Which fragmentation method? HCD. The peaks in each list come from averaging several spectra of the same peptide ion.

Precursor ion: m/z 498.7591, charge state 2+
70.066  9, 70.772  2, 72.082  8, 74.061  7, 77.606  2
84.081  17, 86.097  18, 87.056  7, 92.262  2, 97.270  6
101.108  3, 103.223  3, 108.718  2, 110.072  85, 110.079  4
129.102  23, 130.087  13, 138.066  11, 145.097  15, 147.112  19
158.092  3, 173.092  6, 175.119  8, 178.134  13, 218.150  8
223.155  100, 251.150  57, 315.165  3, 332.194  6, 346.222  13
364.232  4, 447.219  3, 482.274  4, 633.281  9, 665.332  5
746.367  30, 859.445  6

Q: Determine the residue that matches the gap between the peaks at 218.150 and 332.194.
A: The observed gap, 114.044, agrees with the residue mass of asparagine (N), 114.043.

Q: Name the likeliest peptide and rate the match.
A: HIIGQ(+0.98)DNAK
Probability: 99%
Alternative assignments: n/a

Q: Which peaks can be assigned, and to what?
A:
* 147.112 = y1
* 218.150 = y2
* 332.194 = y3
* 447.219 = y4
* 633.281 = y6
* 746.367 = y7
* 859.445 = y8
* 251.150 = b2
* 364.232 = b3
* 665.332 = b6
* 129.102 = y1-H2O
* 130.087 = y1-NH3
* 315.165 = y3-NH3
* 346.222 = b3-H2O
* 223.155 = a2
* 84.081 = imm. K-NH3
* 86.097 = imm. L/I
* 87.056 = imm. N
* 101.108 = imm. K
* 110.072 = imm. H

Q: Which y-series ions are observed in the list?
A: y1, y2, y3, y4, y6, y7 and y8.

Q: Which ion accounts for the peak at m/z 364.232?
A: Peak at m/z 364.232, assigned b3: the first 3 residues (HII), charge 1+.

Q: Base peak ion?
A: The signal at m/z 223.155 is annotated a2: the first 2 residues (HI), charge 1+, minus CO.